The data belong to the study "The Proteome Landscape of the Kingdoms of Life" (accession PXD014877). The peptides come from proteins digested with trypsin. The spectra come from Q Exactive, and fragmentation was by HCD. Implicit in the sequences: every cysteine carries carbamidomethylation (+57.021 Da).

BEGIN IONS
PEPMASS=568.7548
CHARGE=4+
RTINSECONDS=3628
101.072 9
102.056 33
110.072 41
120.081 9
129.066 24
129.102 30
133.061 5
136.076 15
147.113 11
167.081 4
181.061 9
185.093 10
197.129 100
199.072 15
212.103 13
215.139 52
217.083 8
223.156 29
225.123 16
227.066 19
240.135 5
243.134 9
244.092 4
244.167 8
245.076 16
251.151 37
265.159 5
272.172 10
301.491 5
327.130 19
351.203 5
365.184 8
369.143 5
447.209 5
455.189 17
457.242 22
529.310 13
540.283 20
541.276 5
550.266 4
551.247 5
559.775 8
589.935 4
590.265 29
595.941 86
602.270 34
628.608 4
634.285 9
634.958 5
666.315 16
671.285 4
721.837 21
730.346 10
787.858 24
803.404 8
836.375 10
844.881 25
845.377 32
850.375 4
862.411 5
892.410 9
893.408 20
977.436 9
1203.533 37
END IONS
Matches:
1. EIEDPNDQKPEDW[+31.9898]DERPK 0.90
Modifications: dioxidation on W13 | Formula: C95H142N26O39 | Monoisotopic mass: 2270.9927 Da | Share of listed intensity explained: 57% | Cleavages seen: 13 of 17 | Neutral mass: 2270.990 Da | Residues the ladder does not order: E1-I2, P10-E11, W13-D14, E15-R16
Peak annotations:
147.113  y(1)
244.167  y(2)
529.310  y(4)
265.159  y(4) 2+
862.411  y(6)
977.436  y(7)
1203.533  y(9)
602.270  y(9) 2+
666.315  y(10) 2+
730.346  y(11) 2+
787.858  y(12) 2+
844.881  y(13) 2+
893.408  y(14) 2+
595.941  y(14) 3+
634.285  y(15) 3+
243.134  b(2)
129.102  y(1)-H2O
845.377  y(6)-NH3
721.837  y(11)-NH3 2+
836.375  y(13)-NH3 2+
225.123  b(2)-H2O
102.056  a(1)
215.139  a(2)
212.103  internal PN
217.083  internal ED-CO
227.066  internal ED-H2O
244.092  internal DQ
245.076  internal ED
327.130  internal DPN
455.189  internal PNDQ
101.072  immonium Q